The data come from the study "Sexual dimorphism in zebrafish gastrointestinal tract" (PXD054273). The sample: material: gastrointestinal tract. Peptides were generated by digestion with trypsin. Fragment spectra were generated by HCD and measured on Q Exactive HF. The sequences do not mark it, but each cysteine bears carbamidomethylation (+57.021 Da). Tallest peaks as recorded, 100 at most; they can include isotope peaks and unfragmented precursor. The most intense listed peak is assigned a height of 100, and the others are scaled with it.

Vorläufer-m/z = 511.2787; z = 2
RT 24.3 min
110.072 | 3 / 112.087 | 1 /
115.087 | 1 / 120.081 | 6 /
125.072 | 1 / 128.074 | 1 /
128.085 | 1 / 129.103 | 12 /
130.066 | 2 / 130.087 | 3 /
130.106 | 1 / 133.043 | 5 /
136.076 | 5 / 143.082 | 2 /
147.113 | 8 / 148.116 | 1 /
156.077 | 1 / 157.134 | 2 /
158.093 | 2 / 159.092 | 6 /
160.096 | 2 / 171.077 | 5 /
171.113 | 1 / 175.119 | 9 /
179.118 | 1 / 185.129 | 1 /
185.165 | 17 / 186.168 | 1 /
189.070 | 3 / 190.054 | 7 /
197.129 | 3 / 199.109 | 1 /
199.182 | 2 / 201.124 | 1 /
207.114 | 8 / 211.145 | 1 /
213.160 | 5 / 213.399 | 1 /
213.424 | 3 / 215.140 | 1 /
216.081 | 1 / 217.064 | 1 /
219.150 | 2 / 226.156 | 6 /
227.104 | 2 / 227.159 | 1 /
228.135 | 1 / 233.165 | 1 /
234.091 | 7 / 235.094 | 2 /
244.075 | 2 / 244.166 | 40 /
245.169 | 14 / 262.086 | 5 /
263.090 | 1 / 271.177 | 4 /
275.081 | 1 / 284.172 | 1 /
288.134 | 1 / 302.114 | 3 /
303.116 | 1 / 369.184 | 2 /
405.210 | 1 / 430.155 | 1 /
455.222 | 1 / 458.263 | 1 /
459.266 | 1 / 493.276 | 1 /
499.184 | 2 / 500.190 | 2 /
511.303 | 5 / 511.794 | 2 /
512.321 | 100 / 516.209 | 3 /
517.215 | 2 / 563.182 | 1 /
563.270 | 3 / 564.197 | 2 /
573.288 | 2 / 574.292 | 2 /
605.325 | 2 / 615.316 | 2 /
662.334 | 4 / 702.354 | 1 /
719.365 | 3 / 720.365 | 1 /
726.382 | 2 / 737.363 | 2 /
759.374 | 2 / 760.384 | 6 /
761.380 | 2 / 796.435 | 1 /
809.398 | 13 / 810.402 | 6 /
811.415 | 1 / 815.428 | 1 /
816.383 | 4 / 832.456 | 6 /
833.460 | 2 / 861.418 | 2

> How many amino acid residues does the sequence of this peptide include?
It has 9 residues.

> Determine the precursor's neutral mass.
Taking the proton mass 1.00728 off the m/z and then multiplying by 2 gives 1020.543 Da.

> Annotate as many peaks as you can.
a2 at 185.165, y7 at 809.398, y1-18 at 129.103, y1 at 147.113, y7 13C at 810.402, immonium F at 120.081, b2 at 213.160, immonium C(cam) at 133.043, y6 at 662.334, y3-18 at 271.177, y1-17 at 130.087, y5 at 563.270, y7^2 at 405.210, y1-18 13C at 130.106, a2 13C at 186.168, CAA internal at 303.116, y2-17 at 201.124, y1 13C at 148.116

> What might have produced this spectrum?
VIFVNCAAK 0.99

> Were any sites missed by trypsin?
None.